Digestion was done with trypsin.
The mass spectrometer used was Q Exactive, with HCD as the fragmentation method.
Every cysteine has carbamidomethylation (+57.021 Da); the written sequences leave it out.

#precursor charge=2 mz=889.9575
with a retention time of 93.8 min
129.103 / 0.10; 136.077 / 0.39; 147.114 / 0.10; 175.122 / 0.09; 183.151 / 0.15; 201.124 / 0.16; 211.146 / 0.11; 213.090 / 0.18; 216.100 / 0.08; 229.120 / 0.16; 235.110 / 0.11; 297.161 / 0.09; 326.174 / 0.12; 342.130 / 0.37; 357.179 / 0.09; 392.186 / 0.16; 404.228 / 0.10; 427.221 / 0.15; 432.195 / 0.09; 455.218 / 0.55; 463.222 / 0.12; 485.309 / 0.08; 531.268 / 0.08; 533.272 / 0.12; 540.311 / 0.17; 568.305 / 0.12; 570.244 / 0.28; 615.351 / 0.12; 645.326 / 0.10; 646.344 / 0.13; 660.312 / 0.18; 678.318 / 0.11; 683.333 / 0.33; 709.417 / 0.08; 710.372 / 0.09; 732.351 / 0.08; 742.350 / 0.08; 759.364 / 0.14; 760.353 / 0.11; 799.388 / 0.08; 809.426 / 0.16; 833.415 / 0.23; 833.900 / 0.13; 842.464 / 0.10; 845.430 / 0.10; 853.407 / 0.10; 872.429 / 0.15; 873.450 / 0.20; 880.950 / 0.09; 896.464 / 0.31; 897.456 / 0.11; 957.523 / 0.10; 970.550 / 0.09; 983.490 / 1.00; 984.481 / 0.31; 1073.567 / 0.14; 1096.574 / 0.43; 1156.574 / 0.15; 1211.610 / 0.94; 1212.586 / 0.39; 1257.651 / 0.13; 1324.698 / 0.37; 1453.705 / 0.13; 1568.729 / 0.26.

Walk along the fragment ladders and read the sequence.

Given a precursor m/z of 889.9575 and a charge of 2+, the neutral mass equals 1777.900 Da.

Starting from water plus a proton (19.018), the y series reads from the C-terminus:
y1 175.122: +156.104 = R
y3 404.228: +229.106 = perhaps Q + T (order unknown)
y4 533.272: +129.044 = E
y6 809.426: +276.154 = perhaps L/I + Y (order unknown)
y7 896.464: +87.038 = S
y8 983.490: +87.026 = S
y9 1096.574: +113.084 = L/I
y10 1211.610: +115.036 = D
y11 1324.698: +113.088 = L/I
Step from the last y ion to MH+: 454.21 = a stretch of undetermined residues

b ladder, starting at 1.007 for a proton, read from the N-terminus:
b2 211.146: +210.139 = perhaps L/I + P (order unknown)
b3 326.174: +115.028 = D
b4 455.218: +129.044 = E
b5 568.305: +113.087 = L/I
b6 683.333: +115.028 = D

Result: [210.139 Da]DELDLSS[276.154 Da]E[229.106 Da]R, incomplete where a mass is shown. Read L as L or I.

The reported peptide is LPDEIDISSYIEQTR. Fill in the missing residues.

LP weighs 210.137, for the gap of 210.139.
YI weighs 276.147, for the gap of 276.154.
QT weighs 229.106, for the gap of 229.106.
Whole peptide: calculated 1777.873 Da, measured 1777.900.

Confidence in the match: 99%
Ion assignments:
m/z 136.077: Y immonium
m/z 175.122: y1
m/z 183.151: a2
m/z 201.124: internal-IS
m/z 211.146: b2
m/z 213.090: internal-PD
m/z 229.120: internal-ID
m/z 326.174: b3
m/z 404.228: y3
m/z 427.221: a4
m/z 455.218: b4
m/z 533.272: y4
m/z 540.311: a5
m/z 568.305: b5
m/z 570.244: internal-PDEID
m/z 683.333: b6
m/z 809.426: y6
m/z 833.415: y14 2+
m/z 880.950: p-H2O 2+
m/z 896.464: y7
m/z 983.490: y8
m/z 1096.574: y9
m/z 1211.610: y10
m/z 1324.698: y11